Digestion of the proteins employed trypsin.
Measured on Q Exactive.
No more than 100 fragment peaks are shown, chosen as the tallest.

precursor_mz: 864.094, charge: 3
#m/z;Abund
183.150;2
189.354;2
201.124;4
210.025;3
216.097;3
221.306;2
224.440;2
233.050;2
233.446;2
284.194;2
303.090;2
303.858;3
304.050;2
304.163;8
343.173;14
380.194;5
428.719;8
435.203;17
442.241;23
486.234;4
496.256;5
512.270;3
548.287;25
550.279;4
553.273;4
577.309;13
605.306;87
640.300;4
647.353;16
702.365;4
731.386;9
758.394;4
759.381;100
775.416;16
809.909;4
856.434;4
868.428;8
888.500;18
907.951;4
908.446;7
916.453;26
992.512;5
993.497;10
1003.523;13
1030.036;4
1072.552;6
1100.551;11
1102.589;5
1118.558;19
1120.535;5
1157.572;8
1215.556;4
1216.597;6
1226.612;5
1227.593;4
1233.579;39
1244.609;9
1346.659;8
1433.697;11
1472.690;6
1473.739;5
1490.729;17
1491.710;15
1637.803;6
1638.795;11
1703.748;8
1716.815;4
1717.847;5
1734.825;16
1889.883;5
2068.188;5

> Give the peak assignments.
SL internal	201.124
y2	304.163
b3	343.173
b7(2+)	380.194
b8(2+)	428.719
y3	435.203
b4	442.241
PPFGS internal	486.234
PGPPF internal	496.256
y4	548.287
a5	577.309
b5	605.306
y5	647.353
b6	702.365
a7	731.386
y6-NH3	758.394
b7	759.381
y6	775.416
b8	856.434
y7	888.500
b17(2+)	908.446
y16(2+)	916.453
y18(2+)	993.497
y8	1003.523
b10	1100.551
y9	1118.558
b11	1157.572
y10-H2O	1215.556
b12-H2O	1226.612
b12-NH3	1227.593
y10	1233.579
b12	1244.609
y11	1346.659
y12	1433.697
y13	1490.729
y14	1637.803
y14 13C	1638.795
y15-H2O	1716.815
y15	1734.825

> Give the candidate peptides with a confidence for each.
RADVYPGPPFGSLDDDLQVLMER
Reliability: almost certain
Next best: n/a

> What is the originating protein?
Mitochondrial acidic protein MAM33 (FUG_LOCUS244940, A0A2H3FM51, Gibberella zeae), residues 228 to 250.

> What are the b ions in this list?
b3, b4, b5, b6, b7, b8, b10, b11, b12 and b17.

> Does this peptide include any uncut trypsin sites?
Yes, 1; the enzyme did not cut after R1.